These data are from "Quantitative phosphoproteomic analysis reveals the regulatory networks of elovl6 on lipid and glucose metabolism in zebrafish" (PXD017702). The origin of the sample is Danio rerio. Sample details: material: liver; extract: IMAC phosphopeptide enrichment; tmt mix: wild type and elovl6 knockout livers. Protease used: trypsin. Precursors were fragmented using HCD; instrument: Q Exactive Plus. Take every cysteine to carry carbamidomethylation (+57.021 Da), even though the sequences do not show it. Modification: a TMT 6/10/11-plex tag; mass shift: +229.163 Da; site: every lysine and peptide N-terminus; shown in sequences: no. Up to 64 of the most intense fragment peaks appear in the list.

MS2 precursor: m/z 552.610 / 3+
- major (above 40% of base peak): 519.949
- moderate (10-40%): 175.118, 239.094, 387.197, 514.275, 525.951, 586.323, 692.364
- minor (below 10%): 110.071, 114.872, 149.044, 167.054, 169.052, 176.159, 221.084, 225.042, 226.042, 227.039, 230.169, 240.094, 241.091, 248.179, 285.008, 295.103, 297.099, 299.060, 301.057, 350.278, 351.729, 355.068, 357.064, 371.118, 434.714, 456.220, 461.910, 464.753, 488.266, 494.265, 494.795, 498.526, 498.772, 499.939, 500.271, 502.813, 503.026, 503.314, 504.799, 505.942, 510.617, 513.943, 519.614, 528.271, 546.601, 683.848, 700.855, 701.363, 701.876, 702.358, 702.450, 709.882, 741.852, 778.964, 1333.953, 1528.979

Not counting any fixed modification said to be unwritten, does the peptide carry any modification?
Yes, the peptide carries phosphorylation on S6.

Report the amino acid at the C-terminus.
The residue is arginine (R).

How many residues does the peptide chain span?
A total of 9 residues.

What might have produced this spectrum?
KDREDS[+79.9663]PDR
Reliability: high

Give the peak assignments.
519.949 is parent-H3PO4^3, 175.118 is y1, 586.323 is b6-H3PO4^2, 692.364 is b8-H3PO4^2, 387.197 is y3, 230.169 is tag ion, 546.601 is parent-H2O^3, 456.220 is y4-H3PO4, 351.729 is b2^2, 702.450 is b2, 683.848 is b7^2